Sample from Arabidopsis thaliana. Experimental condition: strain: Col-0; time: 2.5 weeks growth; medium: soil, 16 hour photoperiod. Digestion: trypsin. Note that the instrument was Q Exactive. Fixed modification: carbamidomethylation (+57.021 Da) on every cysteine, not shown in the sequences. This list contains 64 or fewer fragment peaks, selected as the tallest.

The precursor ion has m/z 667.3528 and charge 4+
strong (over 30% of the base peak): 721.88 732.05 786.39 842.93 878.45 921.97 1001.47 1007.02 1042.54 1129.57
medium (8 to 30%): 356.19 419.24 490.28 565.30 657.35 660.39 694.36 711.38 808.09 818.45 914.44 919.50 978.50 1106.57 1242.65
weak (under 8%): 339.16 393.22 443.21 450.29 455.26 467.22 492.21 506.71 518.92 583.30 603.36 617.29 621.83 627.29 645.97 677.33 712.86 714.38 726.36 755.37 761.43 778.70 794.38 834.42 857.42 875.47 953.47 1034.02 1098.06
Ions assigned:
ion	m/z
y3	450.29
y5	694.36
y6	857.42
y7	914.44
y8	1001.47
y9	1129.57
y10	1242.65
y10++	621.83
y11++	657.35
y12++	721.88
y13++	786.39
y14++	842.93
y15++	878.45
y16++	921.97
y17++	978.50
y18++	1007.02
y19++	1042.54
y20++	1106.57
b3	356.19
b4	455.26
b7	711.38
y5-NH3	677.33
y12-H2O++	712.86
y14-NH3++	834.42
y19-NH3++	1034.02
y20-NH3++	1098.06
b3-NH3	339.16
int ALEE	443.21
Proposed peptides:
1. LNQVQAGLSALEEALKSGYEDFKR - 99%
Modified residues: none
Precursor error: +4.1 ppm
Measured neutral mass: 2665.382 Da
Stretches of unproven order: L1-Q3, E20-D21, F22-R24